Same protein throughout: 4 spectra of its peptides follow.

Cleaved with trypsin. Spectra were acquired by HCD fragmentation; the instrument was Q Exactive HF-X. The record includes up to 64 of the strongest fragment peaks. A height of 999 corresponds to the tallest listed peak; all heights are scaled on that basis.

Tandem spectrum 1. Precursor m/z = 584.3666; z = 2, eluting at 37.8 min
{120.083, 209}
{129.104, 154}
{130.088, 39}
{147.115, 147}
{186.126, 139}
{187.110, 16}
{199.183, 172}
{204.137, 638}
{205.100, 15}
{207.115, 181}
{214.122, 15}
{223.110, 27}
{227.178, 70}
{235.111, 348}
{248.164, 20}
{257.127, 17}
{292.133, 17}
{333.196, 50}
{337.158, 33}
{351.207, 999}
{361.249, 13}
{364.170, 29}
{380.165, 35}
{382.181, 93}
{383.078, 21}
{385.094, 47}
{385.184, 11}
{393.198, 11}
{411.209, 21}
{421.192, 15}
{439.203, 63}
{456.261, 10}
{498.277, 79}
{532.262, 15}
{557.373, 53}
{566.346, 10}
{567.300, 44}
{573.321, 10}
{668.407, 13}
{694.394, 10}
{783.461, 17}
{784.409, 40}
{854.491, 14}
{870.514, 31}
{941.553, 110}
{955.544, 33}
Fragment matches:
| m/z | ion |
|---|---|
| 147.115 | y1 |
| 248.164 | y2 |
| 361.249 | y3 |
| 557.373 | y5 |
| 870.514 | y8 |
| 941.553 | y9 |
| 227.178 | b2 |
| 129.104 | y1-H2O |
| 130.088 | y1-NH3 |
| 668.407 | y6-NH3 |
| 199.183 | a2 |
Possible sequences: {"LIAGQQPVITK": "very high, 99%"}

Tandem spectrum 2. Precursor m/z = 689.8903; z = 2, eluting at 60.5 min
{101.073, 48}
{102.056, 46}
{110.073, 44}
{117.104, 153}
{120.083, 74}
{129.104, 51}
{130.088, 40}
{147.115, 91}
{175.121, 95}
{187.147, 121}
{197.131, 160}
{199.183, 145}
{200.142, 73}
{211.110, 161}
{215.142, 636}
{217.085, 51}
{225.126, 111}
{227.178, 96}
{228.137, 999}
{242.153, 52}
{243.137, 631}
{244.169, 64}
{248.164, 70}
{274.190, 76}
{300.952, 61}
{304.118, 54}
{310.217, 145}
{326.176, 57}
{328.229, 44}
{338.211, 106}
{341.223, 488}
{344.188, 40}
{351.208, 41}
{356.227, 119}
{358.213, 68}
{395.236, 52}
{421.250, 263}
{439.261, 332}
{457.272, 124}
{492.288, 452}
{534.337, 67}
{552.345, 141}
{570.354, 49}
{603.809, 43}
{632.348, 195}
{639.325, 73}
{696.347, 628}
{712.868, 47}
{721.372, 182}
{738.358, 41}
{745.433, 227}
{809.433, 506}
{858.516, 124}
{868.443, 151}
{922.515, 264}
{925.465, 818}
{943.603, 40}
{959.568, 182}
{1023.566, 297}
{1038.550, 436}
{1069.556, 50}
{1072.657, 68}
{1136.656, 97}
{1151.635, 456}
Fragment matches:
| m/z | ion |
|---|---|
| 147.115 | y1 |
| 248.164 | y2 |
| 395.236 | y3 |
| 492.288 | y4 |
| 639.325 | y5 |
| 696.347 | y6 |
| 809.433 | y7 |
| 922.515 | y8 |
| 1023.566 | y9 |
| 1136.656 | y10 |
| 243.137 | b2 |
| 457.272 | b4 |
| 570.354 | b5 |
| 129.104 | y1-H2O |
| 130.088 | y1-NH3 |
| 632.348 | y6-CH4SO |
| 745.433 | y7-CH4SO |
| 858.516 | y8-CH4SO |
| 959.568 | y9-CH4SO |
| 1072.657 | y10-CH4SO |
| 225.126 | b2-H2O |
| 338.211 | b3-H2O |
| 439.261 | b4-H2O |
| 552.345 | b5-H2O |
| 102.056 | a1 |
| 215.142 | a2 |
| 328.229 | a3 |
| 199.183 | internal LL-CO |
| 227.178 | internal LL |
| 120.083 | immonium F |
Possible sequences: {"ELLTLLGM[Oxidation]PFTK": "high, 90%"}
Further peaks fit a co-eluting peptide: VQLIGFGNFEVR/2 at m/z 689.89, with y1 175.121, b2 228.137, y2 274.190, b3 341.223, y6 721.372, y7 868.443, y8 925.465, y9 1038.550, y10 1151.635

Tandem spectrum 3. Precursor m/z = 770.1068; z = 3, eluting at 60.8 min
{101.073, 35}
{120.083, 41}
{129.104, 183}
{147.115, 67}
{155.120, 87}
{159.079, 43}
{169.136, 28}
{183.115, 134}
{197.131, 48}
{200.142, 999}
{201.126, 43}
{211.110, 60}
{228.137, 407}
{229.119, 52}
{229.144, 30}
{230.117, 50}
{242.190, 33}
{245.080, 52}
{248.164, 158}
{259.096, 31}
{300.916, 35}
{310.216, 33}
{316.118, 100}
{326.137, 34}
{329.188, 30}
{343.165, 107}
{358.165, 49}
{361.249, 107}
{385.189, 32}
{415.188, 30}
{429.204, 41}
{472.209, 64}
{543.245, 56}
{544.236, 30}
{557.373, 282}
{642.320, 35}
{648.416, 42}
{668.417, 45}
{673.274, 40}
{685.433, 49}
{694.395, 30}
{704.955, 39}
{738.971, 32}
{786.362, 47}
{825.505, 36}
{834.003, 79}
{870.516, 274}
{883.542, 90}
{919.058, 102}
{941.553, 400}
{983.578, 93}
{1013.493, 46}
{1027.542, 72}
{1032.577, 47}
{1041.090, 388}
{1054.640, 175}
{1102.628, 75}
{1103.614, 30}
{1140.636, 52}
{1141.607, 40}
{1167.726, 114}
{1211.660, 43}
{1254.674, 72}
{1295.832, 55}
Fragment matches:
| m/z | ion |
|---|---|
| 147.115 | y1 |
| 248.164 | y2 |
| 361.249 | y3 |
| 557.373 | y5 |
| 685.433 | y6 |
| 870.516 | y8 |
| 941.553 | y9 |
| 1054.640 | y10 |
| 1167.726 | y11 |
| 1295.832 | y12 |
| 648.416 | y12++ |
| 704.955 | y13++ |
| 834.003 | y15++ |
| 883.542 | y16++ |
| 919.058 | y17++ |
| 983.578 | y18++ |
| 1041.090 | y19++ |
| 694.395 | y19+++ |
| 228.137 | b2 |
| 343.165 | b3 |
| 472.209 | b4 |
| 543.245 | b5 |
| 642.320 | b6 |
| 1013.493 | b9 |
| 1254.674 | b11 |
| 129.104 | y1-H2O |
| 1032.577 | y19-NH3++ |
| 211.110 | b2-NH3 |
| 326.137 | b3-NH3 |
| 200.142 | a2 |
| 169.136 | internal PV-CO |
| 197.131 | internal PV |
| 242.190 | internal LK |
| 245.080 | internal DE |
| 259.096 | internal EE |
| 310.216 | internal PVI |
| 316.118 | internal DEA |
| 358.165 | internal LDE |
| 385.189 | internal AGQQ |
| 415.188 | internal DEAV |
| 429.204 | internal LDEA |
| 101.073 | immonium Q |
Possible sequences: {"NLDEAVEELKLIAGQQPVITK": "very high, 99%"}

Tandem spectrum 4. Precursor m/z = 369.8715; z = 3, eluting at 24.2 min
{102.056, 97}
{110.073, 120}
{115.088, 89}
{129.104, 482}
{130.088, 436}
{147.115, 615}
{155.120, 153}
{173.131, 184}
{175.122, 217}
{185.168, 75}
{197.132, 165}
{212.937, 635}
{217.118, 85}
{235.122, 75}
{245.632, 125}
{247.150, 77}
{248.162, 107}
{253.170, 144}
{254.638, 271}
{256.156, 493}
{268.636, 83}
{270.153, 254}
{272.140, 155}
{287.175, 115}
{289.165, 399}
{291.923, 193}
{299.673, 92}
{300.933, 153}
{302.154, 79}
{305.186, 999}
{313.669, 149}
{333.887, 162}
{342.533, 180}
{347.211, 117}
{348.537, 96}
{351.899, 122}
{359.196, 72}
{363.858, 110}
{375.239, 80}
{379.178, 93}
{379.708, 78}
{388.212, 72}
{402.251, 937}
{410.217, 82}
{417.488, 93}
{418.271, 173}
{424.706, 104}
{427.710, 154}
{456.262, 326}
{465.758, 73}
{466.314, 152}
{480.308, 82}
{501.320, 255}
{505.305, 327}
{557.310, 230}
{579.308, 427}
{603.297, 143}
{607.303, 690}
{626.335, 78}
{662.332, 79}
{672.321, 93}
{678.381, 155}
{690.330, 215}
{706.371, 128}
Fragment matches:
| m/z | ion |
|---|---|
| 147.115 | y1 |
| 248.162 | y2 |
| 305.186 | y3 |
| 418.271 | y4 |
| 505.305 | y5 |
| 456.262 | b4 |
| 603.297 | b5 |
| 302.154 | b5++ |
| 690.330 | b6 |
| 129.104 | y1-H2O |
| 130.088 | y1-NH3 |
| 287.175 | y3-H2O |
| 253.170 | b2-NH3 |
| 626.335 | b6-CH4SO |
| 672.321 | b6-H2O |
| 348.537 | precursor-CH4SO+++ |
| 359.196 | internal SIGT |
| 102.056 | immonium E |
Possible sequences: {"LREGM[Oxidation]SIGTK": "very high, 99%"}

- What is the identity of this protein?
  Large ribosomal subunit protein uL5 (rplE, A0AB35G0G1, Leuconostoc gelidum).

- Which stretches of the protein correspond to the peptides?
  NLDEAVEELKLIAGQQPVITK (50-70), LIAGQQPVITK (60-70), LREGMSIGTK (80-89), ELLTLLGMPFTK (169-180).

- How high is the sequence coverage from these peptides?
  43/180 residues (24%).